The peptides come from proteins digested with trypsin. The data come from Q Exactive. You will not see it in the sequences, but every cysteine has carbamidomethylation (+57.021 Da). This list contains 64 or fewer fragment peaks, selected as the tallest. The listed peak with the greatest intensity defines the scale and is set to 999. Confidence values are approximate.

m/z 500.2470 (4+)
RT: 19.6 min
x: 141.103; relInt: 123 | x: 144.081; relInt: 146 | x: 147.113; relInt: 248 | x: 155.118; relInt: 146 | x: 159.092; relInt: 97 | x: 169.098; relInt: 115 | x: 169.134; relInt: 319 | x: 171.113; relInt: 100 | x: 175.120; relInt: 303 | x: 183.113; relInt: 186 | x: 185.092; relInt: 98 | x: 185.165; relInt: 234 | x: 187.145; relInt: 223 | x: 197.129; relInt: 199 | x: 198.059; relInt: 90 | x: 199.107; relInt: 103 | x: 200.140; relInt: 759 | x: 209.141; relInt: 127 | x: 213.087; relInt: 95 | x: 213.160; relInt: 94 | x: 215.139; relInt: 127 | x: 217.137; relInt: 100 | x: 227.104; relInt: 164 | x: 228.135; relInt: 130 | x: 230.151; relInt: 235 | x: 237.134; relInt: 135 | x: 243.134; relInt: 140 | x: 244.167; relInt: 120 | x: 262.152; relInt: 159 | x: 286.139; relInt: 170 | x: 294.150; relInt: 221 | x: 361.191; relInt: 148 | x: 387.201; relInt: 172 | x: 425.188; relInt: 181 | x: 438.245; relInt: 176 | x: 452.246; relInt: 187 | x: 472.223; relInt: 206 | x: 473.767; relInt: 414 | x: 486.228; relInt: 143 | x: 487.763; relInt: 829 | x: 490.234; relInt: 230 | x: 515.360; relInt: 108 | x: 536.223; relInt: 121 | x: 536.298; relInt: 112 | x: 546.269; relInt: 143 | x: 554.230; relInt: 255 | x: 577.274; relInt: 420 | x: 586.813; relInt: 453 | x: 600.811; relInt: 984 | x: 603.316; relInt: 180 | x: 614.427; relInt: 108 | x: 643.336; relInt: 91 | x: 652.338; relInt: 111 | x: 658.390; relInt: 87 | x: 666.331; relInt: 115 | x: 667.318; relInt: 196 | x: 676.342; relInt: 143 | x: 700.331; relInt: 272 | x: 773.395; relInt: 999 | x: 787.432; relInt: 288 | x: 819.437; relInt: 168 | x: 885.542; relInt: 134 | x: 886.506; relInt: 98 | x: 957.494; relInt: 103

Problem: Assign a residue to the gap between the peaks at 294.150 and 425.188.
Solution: Here the gap is 131.038, a match for methionine (M) with its residue mass of 131.040.

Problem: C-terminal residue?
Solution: K, that is, lysine.

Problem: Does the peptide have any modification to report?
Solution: Yes. Modification list: oxidation on M15.

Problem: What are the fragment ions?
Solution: y1 at 147.113, y2 at 294.150, y3 at 425.188, y4 at 554.230, y5 at 667.318, b7^2 at 452.246, b8^2 at 487.763, b10^2 at 600.811, b11^2 at 666.331, y2-CH4SO at 230.151, y3-CH4SO at 361.191, y4-CH4SO at 490.234, y4-H2O at 536.223, y5-CH4SO at 603.316, b8-NH3 at 957.494

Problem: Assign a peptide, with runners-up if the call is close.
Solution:
1. RLREQGYAPEMIEMM(+15.99)K 95%
2. RLREQGYAPEMIEM(+15.99)MK 5%
Localization is not certain.

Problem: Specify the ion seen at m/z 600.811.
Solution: Ion b10^2 is the peak at m/z 600.811: the first 10 residues (RLREQGYAPE), charge 2+.